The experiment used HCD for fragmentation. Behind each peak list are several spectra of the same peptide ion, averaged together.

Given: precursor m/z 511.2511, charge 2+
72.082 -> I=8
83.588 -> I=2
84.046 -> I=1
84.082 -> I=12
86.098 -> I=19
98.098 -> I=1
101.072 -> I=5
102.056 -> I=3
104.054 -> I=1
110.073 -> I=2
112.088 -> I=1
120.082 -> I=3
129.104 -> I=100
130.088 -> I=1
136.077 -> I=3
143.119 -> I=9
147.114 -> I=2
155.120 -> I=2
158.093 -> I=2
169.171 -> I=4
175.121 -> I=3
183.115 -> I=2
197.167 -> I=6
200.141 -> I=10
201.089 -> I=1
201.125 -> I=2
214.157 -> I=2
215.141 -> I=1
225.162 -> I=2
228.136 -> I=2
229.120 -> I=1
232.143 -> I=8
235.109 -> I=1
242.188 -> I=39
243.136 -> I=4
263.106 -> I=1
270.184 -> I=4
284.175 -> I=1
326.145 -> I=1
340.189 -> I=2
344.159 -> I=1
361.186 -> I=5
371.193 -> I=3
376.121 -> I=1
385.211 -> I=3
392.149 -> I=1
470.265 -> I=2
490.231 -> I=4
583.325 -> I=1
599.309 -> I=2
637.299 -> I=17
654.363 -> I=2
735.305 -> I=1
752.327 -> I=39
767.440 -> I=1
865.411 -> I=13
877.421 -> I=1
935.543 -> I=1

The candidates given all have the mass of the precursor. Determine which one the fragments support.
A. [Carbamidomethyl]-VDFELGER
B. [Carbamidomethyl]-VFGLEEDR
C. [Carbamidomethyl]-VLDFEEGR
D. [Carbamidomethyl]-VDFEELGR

Result: C, [Carbamidomethyl]-VLDFEEGR. Match counts for b and y ions: 3 for A, 3 for B, 9 for C and 3 for D.

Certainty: very strong, 99%
Fragment matches:
m/z 175.121: y1+
m/z 232.143: y2+
m/z 361.186: y3+
m/z 490.231: y4+
m/z 637.299: y5+
m/z 752.327: y6+
m/z 865.411: y7+
m/z 270.184: b2+
m/z 385.211: b3+
m/z 158.093: y1-NH3+
m/z 344.159: y3-NH3+
m/z 735.305: y6-NH3+
m/z 129.104: a1+
m/z 242.188: a2+
m/z 201.125: int(LD-CO)
m/z 229.120: int(LD)
m/z 235.109: int(DF-CO)
m/z 263.106: int(DF)
m/z 392.149: int(DFE)
m/z 72.082: immonium V
m/z 84.046: immonium E-H2O
m/z 86.098: immonium L/I
m/z 102.056: immonium E
m/z 112.088: immonium R-NH3
m/z 120.082: immonium F